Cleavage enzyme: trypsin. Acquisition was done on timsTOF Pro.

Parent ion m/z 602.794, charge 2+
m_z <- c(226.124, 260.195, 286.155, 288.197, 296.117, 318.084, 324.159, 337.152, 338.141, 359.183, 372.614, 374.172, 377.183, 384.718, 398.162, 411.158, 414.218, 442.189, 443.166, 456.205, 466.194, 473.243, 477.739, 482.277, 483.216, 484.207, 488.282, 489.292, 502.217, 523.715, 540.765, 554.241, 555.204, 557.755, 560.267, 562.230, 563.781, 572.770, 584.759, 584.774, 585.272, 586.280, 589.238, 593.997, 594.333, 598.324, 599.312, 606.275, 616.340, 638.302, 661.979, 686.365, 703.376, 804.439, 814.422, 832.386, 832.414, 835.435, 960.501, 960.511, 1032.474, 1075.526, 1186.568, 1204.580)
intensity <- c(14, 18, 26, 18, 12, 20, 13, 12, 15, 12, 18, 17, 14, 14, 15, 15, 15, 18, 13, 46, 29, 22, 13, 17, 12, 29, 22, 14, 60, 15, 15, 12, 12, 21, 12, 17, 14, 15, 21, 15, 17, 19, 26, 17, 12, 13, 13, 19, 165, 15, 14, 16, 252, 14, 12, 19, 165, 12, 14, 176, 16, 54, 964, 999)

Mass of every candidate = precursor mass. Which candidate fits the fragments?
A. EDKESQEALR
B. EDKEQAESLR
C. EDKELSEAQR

Answer: A
Count the b and y ions that match: 8 for A, 5 for B and 5 for C.

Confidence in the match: 0.99
Fragment annotation:
parent 1204.580
y6 703.376
y8 960.511
y5 616.340
y7 832.414
b4 502.217
y9 1075.526
b4-H2O 484.207
b5 589.238
y4 488.282
y5-H2O 598.324
y5-NH3 599.312